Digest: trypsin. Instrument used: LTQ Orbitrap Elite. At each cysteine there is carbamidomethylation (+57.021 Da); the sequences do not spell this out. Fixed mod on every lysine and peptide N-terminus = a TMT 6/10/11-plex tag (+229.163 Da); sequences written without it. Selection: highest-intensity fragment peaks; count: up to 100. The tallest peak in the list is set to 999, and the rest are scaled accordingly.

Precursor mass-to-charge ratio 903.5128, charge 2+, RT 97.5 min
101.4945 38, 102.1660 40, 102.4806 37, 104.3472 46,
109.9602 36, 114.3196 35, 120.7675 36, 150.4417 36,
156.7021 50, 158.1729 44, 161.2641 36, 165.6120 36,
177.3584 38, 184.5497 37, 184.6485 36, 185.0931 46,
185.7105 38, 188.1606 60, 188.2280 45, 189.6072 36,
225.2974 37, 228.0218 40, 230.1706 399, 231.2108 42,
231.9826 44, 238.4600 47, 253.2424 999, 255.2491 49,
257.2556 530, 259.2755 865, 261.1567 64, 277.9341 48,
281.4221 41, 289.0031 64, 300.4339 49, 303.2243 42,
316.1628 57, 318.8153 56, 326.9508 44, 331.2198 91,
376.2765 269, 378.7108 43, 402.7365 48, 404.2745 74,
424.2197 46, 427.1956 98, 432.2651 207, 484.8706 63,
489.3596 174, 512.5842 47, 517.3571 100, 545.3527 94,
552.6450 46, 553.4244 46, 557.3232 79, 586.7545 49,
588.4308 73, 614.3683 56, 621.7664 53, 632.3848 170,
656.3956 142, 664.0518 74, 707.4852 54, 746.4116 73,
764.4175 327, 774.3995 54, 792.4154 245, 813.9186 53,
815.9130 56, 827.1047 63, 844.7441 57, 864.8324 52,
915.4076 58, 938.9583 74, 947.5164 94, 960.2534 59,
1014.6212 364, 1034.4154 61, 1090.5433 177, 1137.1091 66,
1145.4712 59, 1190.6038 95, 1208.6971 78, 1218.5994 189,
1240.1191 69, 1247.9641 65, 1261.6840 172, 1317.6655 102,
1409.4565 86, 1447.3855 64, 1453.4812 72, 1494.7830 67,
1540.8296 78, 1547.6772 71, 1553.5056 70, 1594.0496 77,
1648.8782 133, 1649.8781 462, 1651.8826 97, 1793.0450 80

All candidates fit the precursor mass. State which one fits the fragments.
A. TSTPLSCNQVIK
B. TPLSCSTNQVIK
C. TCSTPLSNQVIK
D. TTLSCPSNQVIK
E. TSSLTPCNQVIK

Candidate D: TTLSCPSNQVIK. Matched b and y ions stand at 7 for A, 7 for B, 7 for C, 13 for D and 7 for E.

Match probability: 99%
Ion assignments:
376.2765 → y1
489.3596 → y2
588.4308 → y3
1014.6212 → y7
1261.6840 → y9
331.2198 → b1
432.2651 → b2
545.3527 → b3
632.3848 → b4
792.4154 → b5
1090.5433 → b8
1218.5994 → b9
1317.6655 → b10
614.3683 → b4-H2O
774.3995 → b5-H2O
303.2243 → a1
404.2745 → a2
517.3571 → a3
764.4175 → a5
1190.6038 → a9
427.1956 → PSNQ internal
230.1706 → tag ion